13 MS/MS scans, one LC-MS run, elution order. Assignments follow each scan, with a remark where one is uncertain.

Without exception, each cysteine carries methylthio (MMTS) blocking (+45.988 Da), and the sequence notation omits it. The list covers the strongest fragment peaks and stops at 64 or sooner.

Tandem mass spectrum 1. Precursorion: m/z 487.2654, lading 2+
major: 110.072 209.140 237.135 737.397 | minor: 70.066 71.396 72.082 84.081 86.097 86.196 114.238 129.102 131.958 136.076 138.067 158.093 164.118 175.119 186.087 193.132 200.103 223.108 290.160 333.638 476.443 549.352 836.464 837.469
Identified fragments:
175.119  y1 +R
737.397  y6
836.464  y7 +V
237.135  b2 +HV
158.093  y1-17
290.160  b3-18
209.140  a2
200.103  internal AQ
72.082  imm(V)
86.097  imm(L/I)
110.072  imm(H)
136.076  imm(Y)
Rank 1: HVAQYISR
Confidence in the match: fairly high, 90%
Could also be: none
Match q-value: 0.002

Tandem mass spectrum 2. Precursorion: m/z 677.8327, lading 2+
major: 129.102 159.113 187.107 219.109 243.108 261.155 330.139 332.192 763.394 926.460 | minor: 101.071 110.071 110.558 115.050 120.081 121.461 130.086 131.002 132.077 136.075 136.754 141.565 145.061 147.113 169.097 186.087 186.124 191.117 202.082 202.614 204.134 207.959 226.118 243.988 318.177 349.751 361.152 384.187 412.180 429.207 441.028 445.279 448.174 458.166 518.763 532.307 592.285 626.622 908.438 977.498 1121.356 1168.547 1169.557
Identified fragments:
147.113  y1 +K
204.134  y2 +G
261.155  y3 +G
332.192  y4 +A
445.279  y5 +I
532.307  y6 +S
763.394  y9 +SGS
926.460  y10 +Y
1168.547  y13 +GGQ
187.107  b2 +VS
429.207  b5 +GGQ
129.102  y1-18
130.086  y1-17
186.124  y2-18
908.438  y10-18
169.097  b2-18
226.118  b3-18
412.180  b5-17
159.113  a2
115.050  internal GG
145.061  internal SG
186.087  internal GQ
202.082  internal SGG
243.108  internal GGQ
330.139  internal SGGQ
101.071  imm(Q)
136.075  imm(Y)
1169.557  y13 isotope
Rank 1: VSGGQYSGSSIAGGK
Confidence in the match: high, 99%
Could also be: none
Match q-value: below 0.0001

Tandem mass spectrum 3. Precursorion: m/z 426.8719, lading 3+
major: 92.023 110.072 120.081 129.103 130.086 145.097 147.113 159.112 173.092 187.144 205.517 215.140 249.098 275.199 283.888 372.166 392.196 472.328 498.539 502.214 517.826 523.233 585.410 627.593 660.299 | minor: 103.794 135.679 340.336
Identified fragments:
147.113  y1 +K
392.196  y4 +GGM
523.233  y5 +M
660.299  y6 +H
215.140  b2 +IT
129.103  y1-18
130.086  y1-17
187.144  a2
110.072  imm(H)
Rank 1: ITASVM[+15.9949]HMGGMK
Confidence in the match: fairly high, 90%
Could also be: none
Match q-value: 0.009

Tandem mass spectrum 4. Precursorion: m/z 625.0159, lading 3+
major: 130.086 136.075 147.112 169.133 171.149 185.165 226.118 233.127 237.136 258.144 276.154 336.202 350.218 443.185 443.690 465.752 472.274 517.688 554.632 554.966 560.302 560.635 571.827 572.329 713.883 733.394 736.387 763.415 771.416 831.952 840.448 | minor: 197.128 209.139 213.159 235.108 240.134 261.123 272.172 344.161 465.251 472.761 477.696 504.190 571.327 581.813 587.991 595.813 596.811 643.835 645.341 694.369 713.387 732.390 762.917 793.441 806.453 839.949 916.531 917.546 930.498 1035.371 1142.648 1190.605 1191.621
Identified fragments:
147.112  y1 +K
276.154  y2 +E
472.274  y4 +PV
732.390  y6 +PY
213.159  b2 +LV
350.218  b3 +H
916.531  b8
571.327  b10^2+ +PQ
130.086  y1-17
258.144  y2-18
185.165  a2
336.202  internal VHV
136.075  imm(Y)
Rank 1: LVHVDRPVPQPYPVEK
Confidence in the match: low, 45%
Could also be: IVHVDRPVPQPYPVEK [low, 45%]
Mass alone cannot separate the I and L versions.

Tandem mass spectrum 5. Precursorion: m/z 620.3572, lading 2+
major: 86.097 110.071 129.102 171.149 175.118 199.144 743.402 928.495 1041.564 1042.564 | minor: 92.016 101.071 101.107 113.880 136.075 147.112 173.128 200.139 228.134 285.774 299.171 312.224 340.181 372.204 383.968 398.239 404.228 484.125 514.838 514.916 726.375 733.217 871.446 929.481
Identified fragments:
175.118  y1 +R
404.228  y3 +QT
743.402  y6 +PLE
372.204  y6^2+
871.446  y7 +Q
928.495  y8 +G
1041.564  y9 +L
199.144  b2 +VV
312.224  b3 +L
726.375  y6-17
171.149  a2
299.171  internal LGQ
398.239  internal VLGQ
86.097  imm(L/I)
101.071  imm(Q)
1042.564  y9 isotope
Rank 1: VVLGQPLEQTR
Confidence in the match: high, 99%
Could also be: none
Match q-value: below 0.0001

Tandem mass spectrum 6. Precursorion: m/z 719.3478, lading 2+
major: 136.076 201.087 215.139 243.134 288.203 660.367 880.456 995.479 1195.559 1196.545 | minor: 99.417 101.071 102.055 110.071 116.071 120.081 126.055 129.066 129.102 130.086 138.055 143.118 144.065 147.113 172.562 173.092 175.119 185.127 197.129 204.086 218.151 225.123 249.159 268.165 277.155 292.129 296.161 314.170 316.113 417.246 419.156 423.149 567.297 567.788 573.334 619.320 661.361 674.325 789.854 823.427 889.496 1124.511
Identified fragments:
175.119  y1 +R
288.203  y2 +I
417.246  y3 +E
573.334  y5 +GV
660.367  y6 +S
823.427  y7 +Y
880.456  y8 +G
995.479  y9 +D
1124.511  y10 +E
1195.559  y11 +A
243.134  b2 +EL
314.170  b3 +A
225.123  b2-18
296.161  b3-18
102.055  a1
215.139  a2
173.092  internal AE-28
185.127  internal LA
201.087  internal AE
316.113  internal AED
423.149  internal DGYS
136.076  imm(Y)
Rank 1: ELAEDGYSGVEIR
Confidence in the match: high, 99%
Could also be: none
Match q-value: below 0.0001

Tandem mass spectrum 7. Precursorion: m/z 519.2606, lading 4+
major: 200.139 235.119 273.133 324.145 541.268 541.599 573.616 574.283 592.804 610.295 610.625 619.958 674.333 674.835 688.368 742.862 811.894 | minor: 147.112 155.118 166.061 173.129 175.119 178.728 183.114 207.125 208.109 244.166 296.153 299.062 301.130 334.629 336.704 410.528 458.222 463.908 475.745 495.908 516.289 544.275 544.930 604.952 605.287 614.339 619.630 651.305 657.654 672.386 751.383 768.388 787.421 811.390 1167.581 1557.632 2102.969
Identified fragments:
175.119  y1 +R
516.289  y4 +PFP
672.386  y5 +R
336.704  y5^2+
787.421  y6 +D
475.745  y7^2+ +Y
544.275  y8^2+ +H
592.804  y9^2+ +P
674.333  y10^2+ +Y
742.862  y11^2+ +H
811.390  y12^2+ +H
541.268  y12^3+
573.616  y13^3+ +P
1167.581  y9-17
200.139  a2
541.599  y12^3+ isotope
674.835  y10^2+ isotope
Rank 1: NIQPHHYPHYDRPFPR
Confidence in the match: high, 99%
Could also be: none
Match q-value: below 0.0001

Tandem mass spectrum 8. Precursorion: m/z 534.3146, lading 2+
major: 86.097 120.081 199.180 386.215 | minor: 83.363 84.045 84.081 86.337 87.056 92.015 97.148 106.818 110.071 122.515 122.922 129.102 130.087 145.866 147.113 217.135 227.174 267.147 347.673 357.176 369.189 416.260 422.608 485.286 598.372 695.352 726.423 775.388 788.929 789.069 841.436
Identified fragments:
386.215  y4
485.286  y5 +V
598.372  y6 +L
726.423  y7 +Q
841.436  y8 +D
227.174  b2 +LL
369.189  y4-17
199.180  a2
357.176  internal LDQ
84.045  imm(Q-17)
86.097  imm(L/I)
Rank 1: LLDQLVPGGR
Confidence in the match: high, 99%
Could also be: none
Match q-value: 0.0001

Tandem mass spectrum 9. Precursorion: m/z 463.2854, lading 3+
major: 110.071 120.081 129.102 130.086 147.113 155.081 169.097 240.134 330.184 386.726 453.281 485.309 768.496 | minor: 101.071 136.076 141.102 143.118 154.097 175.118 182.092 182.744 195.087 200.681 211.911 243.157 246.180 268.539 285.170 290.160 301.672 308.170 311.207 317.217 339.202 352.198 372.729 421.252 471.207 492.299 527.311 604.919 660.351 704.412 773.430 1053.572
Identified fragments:
147.113  y1 +K
246.180  y2 +V
317.217  y3 +A
485.309  y5 +PA
243.157  y5^2+
768.496  y8 +GLL
453.281  y9^2+ +H
129.102  y1-18
130.086  y1-17
182.092  b2-18
352.198  b4-18
301.672  b6-18^2+
660.351  b7-17
330.184  b7-18^2+
773.430  b8-17
386.726  b8-18^2+
527.311  b11-18^2+
101.071  a1
141.102  internal PA-28
169.097  internal PA
195.087  internal HG
240.134  internal PAA
308.170  internal GIH
339.202  internal PAAV
421.252  internal LGIH
110.071  imm(H)
Rank 1: QALGIHGLLPAAVK
Confidence in the match: fairly high, 90%
Could also be: none
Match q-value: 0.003

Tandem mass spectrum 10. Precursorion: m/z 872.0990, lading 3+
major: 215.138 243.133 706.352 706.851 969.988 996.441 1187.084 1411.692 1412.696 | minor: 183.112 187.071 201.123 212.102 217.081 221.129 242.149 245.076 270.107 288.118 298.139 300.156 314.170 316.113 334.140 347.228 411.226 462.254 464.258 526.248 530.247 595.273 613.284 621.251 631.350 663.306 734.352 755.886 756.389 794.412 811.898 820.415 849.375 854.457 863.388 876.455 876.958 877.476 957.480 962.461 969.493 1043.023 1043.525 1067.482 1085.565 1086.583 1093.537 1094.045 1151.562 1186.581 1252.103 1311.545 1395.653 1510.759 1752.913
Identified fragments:
631.350  y6
794.412  y7 +Y
957.480  y8 +Y
1085.565  y9 +K
1411.692  y12 +PND
706.352  y12^2+
1510.759  y13 +V
755.886  y13^2+
876.455  y15^2+ +LQ
969.493  y17^2+ +GE
1043.023  y18^2+ +F
1093.537  y19^2+ +T
1186.581  y21^2+ +AD
243.133  b2 +IE
314.170  b3 +A
530.247  b5 +DT
863.388  b8 +FGE
215.138  a2
270.107  internal ADT-18
288.118  internal ADT
300.156  internal GEL
316.113  internal EAD
334.140  internal FGE
706.851  y12^2+ isotope
756.389  y13^2+ isotope
876.958  y15^2+ isotope
969.988  y17^2+ isotope
1043.525  y18^2+ isotope
1094.045  y19^2+ isotope
1412.696  y12 isotope
Rank 1: IEADTFGELQVPNDKYYGAQTVR
Confidence in the match: high, 99%
Could also be: none
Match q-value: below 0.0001

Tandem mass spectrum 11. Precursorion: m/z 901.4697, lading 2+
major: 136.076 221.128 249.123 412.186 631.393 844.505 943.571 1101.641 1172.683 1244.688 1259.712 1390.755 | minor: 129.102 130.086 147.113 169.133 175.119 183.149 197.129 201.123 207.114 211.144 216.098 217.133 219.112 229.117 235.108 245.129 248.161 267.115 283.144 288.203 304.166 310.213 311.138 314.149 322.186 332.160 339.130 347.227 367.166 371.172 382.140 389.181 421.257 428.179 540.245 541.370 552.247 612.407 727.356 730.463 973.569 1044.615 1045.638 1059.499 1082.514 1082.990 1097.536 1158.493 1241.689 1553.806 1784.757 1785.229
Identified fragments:
175.119  y1 +R
322.186  y2 +F
421.257  y3 +V
631.393  y5 +PI
730.463  y6 +V
844.505  y7 +N
943.571  y8 +V
1044.615  y9 +T
1101.641  y10 +G
1172.683  y11 +A
1259.712  y12 +S
1390.755  y13 +M
1553.806  y14 +Y
249.123  b2 +TF
412.186  b3 +Y
1241.689  y12-18
221.128  a2
169.133  internal VP-28
183.149  internal PI-28
197.129  internal VP
201.123  internal TV
211.144  internal PI
216.098  internal SAG
283.144  internal FY-28
310.213  internal VPI
311.138  internal FY
136.076  imm(Y)
Rank 1: TFYMSAGTVNVPIVFR
Confidence in the match: high, 99%
Could also be: none
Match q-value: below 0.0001

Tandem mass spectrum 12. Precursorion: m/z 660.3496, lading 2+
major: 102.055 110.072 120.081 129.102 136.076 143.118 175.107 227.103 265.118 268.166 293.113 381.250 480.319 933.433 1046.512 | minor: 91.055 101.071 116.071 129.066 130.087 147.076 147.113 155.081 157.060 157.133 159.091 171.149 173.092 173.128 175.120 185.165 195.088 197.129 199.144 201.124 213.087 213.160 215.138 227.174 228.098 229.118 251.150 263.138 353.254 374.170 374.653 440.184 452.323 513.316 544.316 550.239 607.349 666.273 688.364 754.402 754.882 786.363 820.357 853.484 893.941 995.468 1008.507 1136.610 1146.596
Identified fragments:
175.107  y2 +VG
293.113  b2 +YE
440.184  b3 +F
666.273  b5 +PE
820.357  b7 +PG
933.433  b8 +L
1046.512  b9 +L
265.118  a2
268.166  internal PGL
374.170  internal EFP
381.250  internal PGLL
480.319  internal PGLLV
102.055  imm(E)
120.081  imm(F)
136.076  imm(Y)
Rank 1: YEFPEPGLLVVG
Confidence in the match: high, 99%
Could also be: none
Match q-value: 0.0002

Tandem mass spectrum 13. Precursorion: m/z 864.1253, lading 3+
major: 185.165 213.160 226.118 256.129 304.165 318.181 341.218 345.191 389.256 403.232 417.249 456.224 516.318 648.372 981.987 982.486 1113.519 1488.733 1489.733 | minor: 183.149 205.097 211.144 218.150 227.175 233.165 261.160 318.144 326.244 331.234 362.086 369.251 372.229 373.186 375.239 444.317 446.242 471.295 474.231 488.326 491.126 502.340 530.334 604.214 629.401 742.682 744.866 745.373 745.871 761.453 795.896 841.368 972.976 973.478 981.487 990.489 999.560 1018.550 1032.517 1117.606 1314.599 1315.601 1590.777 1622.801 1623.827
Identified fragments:
218.150  y2 +AK
331.234  y3 +L
648.372  y6 +PGY
761.453  y7 +L
999.560  y9 +TH
1488.733  y14
744.866  y14^2+
981.487  y19^2+
213.160  b2 +VI
326.244  b3 +I
530.334  b5 +FG
629.401  b6 +V
972.976  y19-17^2+
185.165  a2
502.340  a5
226.118  internal PGA
256.129  internal TPG
304.165  internal FGV
318.144  internal PGY
318.181  internal IFG
373.186  internal PGAF
417.249  internal IFGV
474.231  internal PGAFT
973.478  y19-17^2+ isotope
Rank 1: VIIFGVPGAFTPGCSVTHLPGYLAK
Confidence in the match: fairly high, 90%
Could also be: none
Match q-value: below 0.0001

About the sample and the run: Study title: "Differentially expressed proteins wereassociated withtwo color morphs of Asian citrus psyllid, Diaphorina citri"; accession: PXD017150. Species of origin: Diaphorina citri. The digestion used trypsin. MS instrument: Q Exactive.